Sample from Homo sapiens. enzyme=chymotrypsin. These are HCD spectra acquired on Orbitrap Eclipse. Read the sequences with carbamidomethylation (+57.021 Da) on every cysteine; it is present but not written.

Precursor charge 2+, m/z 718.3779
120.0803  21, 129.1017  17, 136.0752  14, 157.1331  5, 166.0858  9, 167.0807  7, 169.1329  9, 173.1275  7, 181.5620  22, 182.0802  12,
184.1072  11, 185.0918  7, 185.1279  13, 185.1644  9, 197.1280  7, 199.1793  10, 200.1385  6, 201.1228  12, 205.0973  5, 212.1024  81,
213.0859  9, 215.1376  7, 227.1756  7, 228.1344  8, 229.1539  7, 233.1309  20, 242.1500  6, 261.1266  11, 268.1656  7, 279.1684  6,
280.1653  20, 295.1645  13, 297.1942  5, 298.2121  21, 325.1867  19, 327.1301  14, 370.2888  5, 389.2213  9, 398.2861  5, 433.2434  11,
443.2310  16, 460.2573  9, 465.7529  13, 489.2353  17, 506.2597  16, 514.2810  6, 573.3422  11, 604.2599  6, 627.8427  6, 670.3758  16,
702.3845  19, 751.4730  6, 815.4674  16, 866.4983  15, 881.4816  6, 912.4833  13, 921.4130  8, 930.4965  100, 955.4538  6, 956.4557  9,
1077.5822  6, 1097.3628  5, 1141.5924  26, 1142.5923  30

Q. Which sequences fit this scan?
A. {"M[+15.9949]IKALELDPNLY": 0.99}

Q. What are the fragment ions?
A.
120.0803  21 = n/a, 129.1017  17 = n/a, 136.0752  14 = Imm-Y, 157.1331  5 = internal-AL-CO, 166.0858  9 = n/a, 167.0807  7 = n/a, 169.1329  9 = n/a, 173.1275  7 = n/a, 181.5620  22 = n/a, 182.0802  12 = y1,
184.1072  11 = internal-PN-CO, 185.0918  7 = internal-DP-CO, 185.1279  13 = internal-AL, 185.1644  9 = n/a, 197.1280  7 = b2-CH4SO, 199.1793  10 = n/a, 200.1385  6 = internal-KA, 201.1228  12 = n/a, 205.0973  5 = n/a, 212.1024  81 = internal-PN,
213.0859  9 = internal-DP, 215.1376  7 = n/a, 227.1756  7 = n/a, 228.1344  8 = internal-NL, 229.1539  7 = n/a, 233.1309  20 = a2, 242.1500  6 = n/a, 261.1266  11 = b2, 268.1656  7 = n/a, 279.1684  6 = n/a,
280.1653  20 = n/a, 295.1645  13 = y2, 297.1942  5 = n/a, 298.2121  21 = n/a, 325.1867  19 = internal-PNL, 327.1301  14 = internal-DPN, 370.2888  5 = n/a, 389.2213  9 = b3, 398.2861  5 = n/a, 433.2434  11 = n/a,
443.2310  16 = b4-NH3, 460.2573  9 = b4, 465.7529  13 = b8++, 489.2353  17 = y4-NH3, 506.2597  16 = y4, 514.2810  6 = b9++, 573.3422  11 = b5, 604.2599  6 = y5-NH3, 627.8427  6 = b11++, 670.3758  16 = n/a,
702.3845  19 = b6, 751.4730  6 = b7-CH4SO, 815.4674  16 = b7, 866.4983  15 = b8-CH4SO, 881.4816  6 = n/a, 912.4833  13 = b8-H2O, 921.4130  8 = n/a, 930.4965  100 = b8, 955.4538  6 = n/a, 956.4557  9 = n/a,
1077.5822  6 = n/a, 1097.3628  5 = n/a, 1141.5924  26 = b10, 1142.5923  30 = b10 13C

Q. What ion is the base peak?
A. m/z 930.4965 represents b8, namely the first 8 residues (MIKALELD), charge 1+.

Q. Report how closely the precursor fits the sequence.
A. With a calculated m/z of 718.3787, the error comes to -1.1 ppm.